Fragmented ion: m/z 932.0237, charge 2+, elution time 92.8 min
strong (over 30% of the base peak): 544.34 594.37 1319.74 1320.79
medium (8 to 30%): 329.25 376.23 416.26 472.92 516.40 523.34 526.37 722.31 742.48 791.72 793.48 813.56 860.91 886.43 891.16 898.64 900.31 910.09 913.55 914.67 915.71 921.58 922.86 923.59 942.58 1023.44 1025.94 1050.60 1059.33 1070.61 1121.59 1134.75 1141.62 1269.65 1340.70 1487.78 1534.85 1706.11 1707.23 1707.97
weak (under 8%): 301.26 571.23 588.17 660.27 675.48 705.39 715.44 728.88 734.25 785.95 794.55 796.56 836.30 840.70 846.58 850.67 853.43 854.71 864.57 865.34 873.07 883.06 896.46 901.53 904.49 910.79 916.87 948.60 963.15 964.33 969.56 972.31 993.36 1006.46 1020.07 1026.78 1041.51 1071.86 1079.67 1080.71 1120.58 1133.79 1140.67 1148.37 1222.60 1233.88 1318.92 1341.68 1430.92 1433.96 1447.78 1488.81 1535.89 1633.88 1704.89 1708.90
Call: [TMT6plex]-VSQPTAEQAQAFK[TMT6plex]
Conf.: 99%
Mods: a TMT 6/10/11-plex tag on the N-terminus and a TMT 6/10/11-plex tag on K13; Calculated mass: 1862.0304 Da; Precursor mass error: +1.3 ppm; Share of listed intensity explained: 55%; Backbone bonds with an ion: 12 of 12; From protein: Serine/threonine-protein kinase A-Raf (ARAF, P10398); Protein positions: 340-352; Species: Homo sapiens
Labelled peaks: y1 at 376.23; y2 at 523.34; y3 at 594.37; y4 at 722.31; y5 at 793.48; y6 at 921.58; y7 at 1050.60; y8 at 1121.59; y9 at 1222.60; y10 at 1319.74; y11 at 1447.78; y12 at 1534.85; b1 at 329.25; b2 at 416.26; b3 at 544.34; b5 at 742.48; b6 at 813.56; b7 at 942.58; b8 at 1070.61; b9 at 1141.62; b10 at 1269.65; b11 at 1340.70; b12 at 1487.78; y4-NH3 at 705.39; y6-NH3 at 904.49; b3-H2O at 526.37; b6-NH3 at 796.56; a1 at 301.26; a3 at 516.40; parent-H2O²⁺ at 922.86; y5 iso1 at 794.55; y10 iso1 at 1320.79; b11 iso1 at 1341.68; b12 iso1 at 1488.81; y12 iso1 at 1535.89

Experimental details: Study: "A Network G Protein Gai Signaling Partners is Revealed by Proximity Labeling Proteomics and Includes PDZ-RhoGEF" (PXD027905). Sample origin: Homo sapiens. Protease for the digest: trypsin. Instrument: Orbitrap Fusion (fragmentation by CID). Fragment masses are of low resolution, good to about 0.5 m/z.